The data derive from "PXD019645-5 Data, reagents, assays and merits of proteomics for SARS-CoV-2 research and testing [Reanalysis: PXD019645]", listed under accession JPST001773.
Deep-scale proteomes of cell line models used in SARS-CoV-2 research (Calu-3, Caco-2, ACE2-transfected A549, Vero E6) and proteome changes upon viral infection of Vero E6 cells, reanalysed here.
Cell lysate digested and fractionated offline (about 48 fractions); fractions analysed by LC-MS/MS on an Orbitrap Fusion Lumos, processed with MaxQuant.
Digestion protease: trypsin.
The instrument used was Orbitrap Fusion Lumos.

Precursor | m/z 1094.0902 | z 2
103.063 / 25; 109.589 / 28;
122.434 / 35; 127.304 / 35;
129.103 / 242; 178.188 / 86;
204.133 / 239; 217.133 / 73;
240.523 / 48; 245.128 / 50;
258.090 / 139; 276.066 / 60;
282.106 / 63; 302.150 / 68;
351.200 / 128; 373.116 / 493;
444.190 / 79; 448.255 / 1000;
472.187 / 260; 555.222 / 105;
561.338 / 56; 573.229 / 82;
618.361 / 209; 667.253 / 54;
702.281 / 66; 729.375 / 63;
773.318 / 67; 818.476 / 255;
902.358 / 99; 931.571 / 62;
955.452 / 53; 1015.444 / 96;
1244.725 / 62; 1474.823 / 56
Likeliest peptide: KIPC(+57.02)DVTEAEIISLGLPFGK, 90%
Modifications: carbamidomethylation on C4
Chemical formula: C99H163N23O30S
Theoretical neutral mass: 2186.1657 Da
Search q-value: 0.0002
Residues whose order the peaks leave open: K1-V6, T7-E8, A9-I11, S13-L14, G19-K20
Matched peaks:
448.255 → y4
373.116 → int PC(+57.02)D
472.187 → int PC(+57.02)DV
818.476 → y8
129.103 → y1-H2O
204.133 → y2
618.361 → y6
258.090 → int PC(+57.02)
351.200 → y3
217.133 → int PF-CO
302.150 → int PFG
702.281 → int PC(+57.02)DVTE
1244.725 → y12
931.571 → y9
276.066 → int C(+57.02)D
561.338 → y5
1474.823 → y14
245.128 → int PF